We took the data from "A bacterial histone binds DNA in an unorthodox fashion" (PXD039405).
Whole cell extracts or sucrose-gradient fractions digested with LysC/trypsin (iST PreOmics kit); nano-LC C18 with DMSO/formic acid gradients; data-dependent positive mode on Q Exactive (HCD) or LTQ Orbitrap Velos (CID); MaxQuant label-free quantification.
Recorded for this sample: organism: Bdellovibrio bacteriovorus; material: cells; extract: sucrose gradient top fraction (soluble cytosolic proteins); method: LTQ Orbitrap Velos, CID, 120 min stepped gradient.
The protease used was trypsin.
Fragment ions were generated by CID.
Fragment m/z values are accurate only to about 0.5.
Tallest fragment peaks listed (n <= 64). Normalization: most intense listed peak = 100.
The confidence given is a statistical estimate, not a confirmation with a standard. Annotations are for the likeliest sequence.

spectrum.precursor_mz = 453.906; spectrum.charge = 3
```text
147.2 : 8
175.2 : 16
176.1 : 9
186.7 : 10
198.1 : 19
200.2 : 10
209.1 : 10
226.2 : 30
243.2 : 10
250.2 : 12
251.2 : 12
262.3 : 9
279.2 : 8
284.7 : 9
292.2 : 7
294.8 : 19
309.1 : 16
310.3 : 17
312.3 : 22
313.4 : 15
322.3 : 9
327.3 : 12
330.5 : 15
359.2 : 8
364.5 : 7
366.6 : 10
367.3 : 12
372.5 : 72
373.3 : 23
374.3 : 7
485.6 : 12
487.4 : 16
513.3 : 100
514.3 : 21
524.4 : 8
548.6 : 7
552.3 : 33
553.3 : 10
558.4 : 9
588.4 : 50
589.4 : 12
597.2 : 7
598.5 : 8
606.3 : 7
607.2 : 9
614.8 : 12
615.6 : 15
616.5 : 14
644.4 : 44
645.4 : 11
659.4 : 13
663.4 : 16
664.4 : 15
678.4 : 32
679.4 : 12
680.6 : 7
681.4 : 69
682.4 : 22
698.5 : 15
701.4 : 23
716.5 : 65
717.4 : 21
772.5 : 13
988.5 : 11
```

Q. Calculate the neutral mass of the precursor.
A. 1358.696 Da, i.e. (m/z − 1.00728) × 3.

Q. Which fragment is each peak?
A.
m/z 513.3: b4
m/z 372.5: y3
m/z 716.5: y7
m/z 588.4: y5
m/z 644.4: b5
m/z 373.3: y3 iso1
m/z 701.4: b6
m/z 514.3: b4 iso1
m/z 717.4: y7 iso1
m/z 294.8: y5^2
m/z 487.4: y4
m/z 698.5: y7-H2O
m/z 330.5: y6^2
m/z 659.4: y6
m/z 772.5: b7
m/z 589.4: y5 iso1
m/z 645.4: b5 iso1
m/z 988.5: b9
m/z 186.7: y3^2
m/z 243.2: a2
m/z 147.2: y1
m/z 598.5: b11-H2O^2

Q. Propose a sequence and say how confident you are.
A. NREIMGATDPKK
Assignment confidence: very high, 99%

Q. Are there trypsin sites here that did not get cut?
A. Yes, 2; the enzyme did not cut after R2 and K11.

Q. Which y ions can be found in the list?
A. y1, y3, y4, y5, y6 and y7.

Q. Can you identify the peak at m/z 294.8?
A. Ion: y5^2. m/z: 294.8. Corresponds to the last 5 residues (TDPKK), charge 2+.